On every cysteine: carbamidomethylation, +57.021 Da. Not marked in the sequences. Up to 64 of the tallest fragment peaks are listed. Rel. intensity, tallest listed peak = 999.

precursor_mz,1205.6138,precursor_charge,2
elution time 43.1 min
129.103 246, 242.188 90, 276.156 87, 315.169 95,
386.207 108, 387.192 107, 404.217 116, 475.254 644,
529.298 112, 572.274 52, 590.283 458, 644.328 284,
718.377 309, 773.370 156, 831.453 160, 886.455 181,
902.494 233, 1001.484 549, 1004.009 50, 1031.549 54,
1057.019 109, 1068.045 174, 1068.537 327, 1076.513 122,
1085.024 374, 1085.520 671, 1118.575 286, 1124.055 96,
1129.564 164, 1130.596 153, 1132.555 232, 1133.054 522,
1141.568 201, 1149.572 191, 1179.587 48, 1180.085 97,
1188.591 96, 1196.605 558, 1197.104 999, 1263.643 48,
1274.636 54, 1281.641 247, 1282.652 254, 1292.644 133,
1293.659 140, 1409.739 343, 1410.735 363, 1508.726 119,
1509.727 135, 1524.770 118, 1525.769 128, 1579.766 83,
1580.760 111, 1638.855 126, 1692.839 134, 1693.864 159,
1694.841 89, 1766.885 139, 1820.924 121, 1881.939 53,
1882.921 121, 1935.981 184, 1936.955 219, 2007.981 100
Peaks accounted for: 276.16 (y(2) +EK); 404.22 (y(3) +Q); 475.25 (y(4) +A); 590.28 (y(5) +D); 718.38 (y(6) +K); 831.45 (y(7) +L); 902.49 (y(8) +A); 1031.55 (y(9) +E); 1118.58 (y(10) +S); 1281.64 (y(11) +Y); 1409.74 (y(12) +K); 1524.77 (y(13) +D); 1766.89 (y(15) +EL); 1881.94 (y(16) +D); 1085.02 (y(19) 2+ +GTE); 242.19 (b(2) +LK); 529.30 (b(5) +GTE); 644.33 (b(6) +D); 773.37 (b(7) +E); 886.46 (b(8) +L); 1001.48 (b(9) +D); 1129.56 (b(10) +K); 1292.64 (b(11) +Y); 1508.73 (b(13) +SE); 1579.77 (b(14) +A); 1692.84 (b(15) +L); 1820.92 (b(16) +K); 1935.98 (b(17) +D); 1004.01 (b(18) 2+ +A); 1068.05 (b(19) 2+ +Q); 1132.56 (b(20) 2+ +E); 129.10 (y(1)-H2O); 386.21 (y(3)-H2O); 387.19 (y(3)-NH3); 572.27 (y(5)-H2O); 1263.64 (y(11)-H2O); 1076.51 (y(19)-NH3 2+); 1274.64 (b(11)-H2O); 1124.06 (b(20)-NH3 2+); 1196.61 (precursor-H2O 2+); 1197.10 (precursor-NH3 2+); 315.17 (internal KDA); 1085.52 (y(19) 2+ 13C); 1133.05 (b(20) 2+ 13C); 1282.65 (y(11) 13C); 1293.66 (b(11) 13C); 1410.74 (y(12) 13C); 1509.73 (b(13) 13C); 1525.77 (y(13) 13C); 1580.76 (b(14) 13C)
Ranked matches:
#1 LKGTEDELDKYSEALKDAQEK, probability 0.98
Molecular formula: C103H168N26O40
Monoisotopic mass: 2409.1911 Da
Backbone bonds with an ion: 17 of 20
Observed mass: 2409.213 Da
Order not shown by the fragments: L1-K2, G3-E5

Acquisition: The sample was prepared from Homo sapiens. Protease for the digest: trypsin. How were the ions fragmented? By HCD.